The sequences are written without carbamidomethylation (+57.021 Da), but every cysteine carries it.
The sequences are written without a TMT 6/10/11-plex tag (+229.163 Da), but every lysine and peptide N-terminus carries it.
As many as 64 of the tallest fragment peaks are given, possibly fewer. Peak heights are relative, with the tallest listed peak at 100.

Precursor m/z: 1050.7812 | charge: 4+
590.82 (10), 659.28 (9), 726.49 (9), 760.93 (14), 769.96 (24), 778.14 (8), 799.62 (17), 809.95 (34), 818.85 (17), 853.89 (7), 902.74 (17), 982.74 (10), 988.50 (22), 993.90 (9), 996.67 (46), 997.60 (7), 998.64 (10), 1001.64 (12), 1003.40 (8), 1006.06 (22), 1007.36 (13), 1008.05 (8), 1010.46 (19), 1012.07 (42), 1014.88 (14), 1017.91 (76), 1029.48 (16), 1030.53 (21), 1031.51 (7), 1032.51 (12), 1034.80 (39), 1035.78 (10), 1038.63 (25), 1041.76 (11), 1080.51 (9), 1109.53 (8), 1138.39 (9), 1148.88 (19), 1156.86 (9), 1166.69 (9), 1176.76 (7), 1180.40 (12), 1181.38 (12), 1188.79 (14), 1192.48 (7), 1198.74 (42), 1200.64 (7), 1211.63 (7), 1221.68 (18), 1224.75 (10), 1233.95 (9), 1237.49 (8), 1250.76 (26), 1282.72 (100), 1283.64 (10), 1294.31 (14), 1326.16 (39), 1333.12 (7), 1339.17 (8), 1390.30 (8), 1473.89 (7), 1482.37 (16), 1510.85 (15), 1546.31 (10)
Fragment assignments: no assignments
Peptide candidates: unassigned

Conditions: The specimen is from Homo sapiens. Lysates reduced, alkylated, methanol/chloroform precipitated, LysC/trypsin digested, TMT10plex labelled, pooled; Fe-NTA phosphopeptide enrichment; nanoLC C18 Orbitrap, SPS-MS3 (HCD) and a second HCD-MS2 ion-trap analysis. Acquisition instrument: Orbitrap Fusion. Expect fragment mass errors of up to 0.5 m/z.